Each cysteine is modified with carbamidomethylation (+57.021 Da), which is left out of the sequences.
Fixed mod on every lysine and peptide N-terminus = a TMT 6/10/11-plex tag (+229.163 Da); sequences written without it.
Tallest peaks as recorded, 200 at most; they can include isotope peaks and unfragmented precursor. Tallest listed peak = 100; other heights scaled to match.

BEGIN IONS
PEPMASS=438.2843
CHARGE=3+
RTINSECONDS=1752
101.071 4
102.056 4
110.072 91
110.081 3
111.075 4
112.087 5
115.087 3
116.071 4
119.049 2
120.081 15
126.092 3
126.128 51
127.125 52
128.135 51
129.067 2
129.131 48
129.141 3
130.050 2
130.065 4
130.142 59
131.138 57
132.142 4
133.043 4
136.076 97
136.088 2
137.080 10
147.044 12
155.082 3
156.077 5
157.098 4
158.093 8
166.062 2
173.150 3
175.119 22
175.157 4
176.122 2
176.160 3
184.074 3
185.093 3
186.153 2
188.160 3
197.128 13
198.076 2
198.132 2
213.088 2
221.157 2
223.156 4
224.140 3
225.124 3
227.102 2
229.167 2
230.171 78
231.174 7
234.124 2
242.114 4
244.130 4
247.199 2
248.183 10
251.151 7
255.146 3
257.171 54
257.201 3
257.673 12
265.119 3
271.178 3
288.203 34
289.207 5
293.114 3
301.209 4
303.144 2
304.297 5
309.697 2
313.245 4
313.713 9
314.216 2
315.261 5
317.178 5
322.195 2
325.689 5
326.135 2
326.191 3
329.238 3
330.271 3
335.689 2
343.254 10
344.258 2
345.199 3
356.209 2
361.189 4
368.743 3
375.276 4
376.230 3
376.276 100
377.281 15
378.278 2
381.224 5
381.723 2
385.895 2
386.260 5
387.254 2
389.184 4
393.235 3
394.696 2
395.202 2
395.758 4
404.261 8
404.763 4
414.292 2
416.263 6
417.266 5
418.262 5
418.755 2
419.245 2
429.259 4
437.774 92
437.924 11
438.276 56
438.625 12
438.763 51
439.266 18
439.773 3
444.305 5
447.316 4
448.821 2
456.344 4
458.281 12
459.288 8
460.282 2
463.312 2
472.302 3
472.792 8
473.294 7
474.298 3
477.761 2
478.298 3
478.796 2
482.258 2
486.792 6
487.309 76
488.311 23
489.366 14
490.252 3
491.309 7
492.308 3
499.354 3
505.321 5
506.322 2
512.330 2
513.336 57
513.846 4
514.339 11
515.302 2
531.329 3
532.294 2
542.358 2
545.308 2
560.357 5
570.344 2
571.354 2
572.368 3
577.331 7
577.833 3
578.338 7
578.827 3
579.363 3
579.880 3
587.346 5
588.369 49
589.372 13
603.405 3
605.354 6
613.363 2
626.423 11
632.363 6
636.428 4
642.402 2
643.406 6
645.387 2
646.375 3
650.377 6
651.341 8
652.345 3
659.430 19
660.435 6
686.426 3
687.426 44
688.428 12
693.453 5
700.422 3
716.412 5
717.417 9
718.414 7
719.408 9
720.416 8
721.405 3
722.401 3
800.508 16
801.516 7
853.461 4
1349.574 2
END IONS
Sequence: LTSGVLHK
Match confidence: confident
Elemental formula: C54[13C]8H107N13[15N]2O15; Monoisotopic mass: 1311.8280 Da; Bond coverage: 5 of 7; From protein: Transcriptional regulating factor 1 (Trerf1, A0A0G2K2H9); Position in protein: 135-142; Measured neutral mass: 1311.831 Da; Order taken from the database: S3-V5
Peaks accounted for: y1 (376.276) | y2 (513.336) | y2++ (257.171) | y3 (626.423) | y3++ (313.713) | b1 (343.254) | b2 (444.305) | b5 (687.426) | b6 (800.508) | b4-H2O (570.344) | b7-H2O++ (460.282) | a1 (315.261) | a5 (659.430) | internal SGV (244.130) | H immonium (110.072) | intact tag (230.171) | reporter (126.128) | reporter (127.125) | reporter (128.135) | reporter (129.131) | reporter (129.141) | reporter (130.142) | reporter (131.138) | H immonium isotope (111.075) | reporter isotope (132.142) | intact tag isotope (231.174) | y2++ isotope (257.673) | y3++ isotope (314.216) | b1 isotope (344.258) | y1 isotope (377.281) | y2 isotope (514.339) | a5 isotope (660.435) | b5 isotope (688.428) | b6 isotope (801.516)

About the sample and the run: Sample from Rattus norvegicus. The sample: material: adenohypophysis; multiplexed conditions: negative control and GnRH (gonadorelin) treated. Proteolysis was carried out with trypsin. Acquisition: HCD on Q Exactive HF.